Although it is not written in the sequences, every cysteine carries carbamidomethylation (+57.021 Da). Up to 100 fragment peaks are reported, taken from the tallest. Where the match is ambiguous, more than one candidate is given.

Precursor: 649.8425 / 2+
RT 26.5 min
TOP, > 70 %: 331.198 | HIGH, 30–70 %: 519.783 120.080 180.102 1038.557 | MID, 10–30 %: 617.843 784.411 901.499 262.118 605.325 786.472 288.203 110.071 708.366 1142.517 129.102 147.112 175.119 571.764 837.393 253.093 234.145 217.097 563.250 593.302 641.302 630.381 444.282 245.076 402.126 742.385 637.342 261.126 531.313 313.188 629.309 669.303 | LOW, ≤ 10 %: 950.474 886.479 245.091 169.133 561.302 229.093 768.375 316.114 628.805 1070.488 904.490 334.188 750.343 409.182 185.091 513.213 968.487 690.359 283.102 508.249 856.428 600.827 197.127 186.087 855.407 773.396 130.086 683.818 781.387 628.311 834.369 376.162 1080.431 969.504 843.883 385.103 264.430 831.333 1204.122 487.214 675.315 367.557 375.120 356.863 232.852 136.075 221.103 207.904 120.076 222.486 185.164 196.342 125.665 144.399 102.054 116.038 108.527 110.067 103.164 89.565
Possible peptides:
#1 LM(ox)HDGVVSLPSK | 0.99
PTMs: oxidation on M2; Formula: C56H95N15O18S; Monoisotopic mass: 1297.6700 Da; Mass error: +0.3 ppm; Intensity explained: 45%; Bonds covered: 10 of 11; Order not shown by the fragments: G5-V6
Fragment annotation:
H immonium 110.071
y1-H2O 129.102
y1-NH3 130.086
y1 147.112
b2-CH4SO 197.127
y2 234.145
b2 261.126
y3-H2O 313.188
y3 331.198
b3-CH4SO 334.188
int(HDGV) 409.182
y4 444.282
b4 513.213
y10++ 519.783
y5 531.313
y11-CH4SO++ 561.302
y11++ 593.302
precursor-CH4SO++ 617.843
y6 630.381
b6 669.303
b7 768.375
y8 786.472
b8-H2O 837.393
b8 855.407
y9 901.499
b9-CH4SO 904.490
b9-H2O 950.474
b9 968.487
y10 1038.557
Further peaks fit a co-eluting peptide: FNNADELGNDNHSTEIR (3+, m/z 649.29): y1 175.119, b2 262.118, y2 288.203, b3 376.162, y5 605.325, y6 742.385, y7 856.428, y10 1142.517

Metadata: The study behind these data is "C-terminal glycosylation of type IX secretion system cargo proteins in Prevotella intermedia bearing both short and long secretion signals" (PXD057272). The sample was taken from Prevotella intermedia ATCC 25611 = DSM 20706. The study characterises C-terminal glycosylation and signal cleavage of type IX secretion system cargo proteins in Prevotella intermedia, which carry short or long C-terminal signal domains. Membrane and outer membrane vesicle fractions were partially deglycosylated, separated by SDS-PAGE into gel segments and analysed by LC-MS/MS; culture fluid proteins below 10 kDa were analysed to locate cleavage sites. Experimental condition: strain: ATCC 25611; medium: brain-heart infusion and tryptic soy broth with hemin, vitamin K and cysteine; time: 24 h growth. Digestion: trypsin. The data come from Orbitrap Fusion Lumos.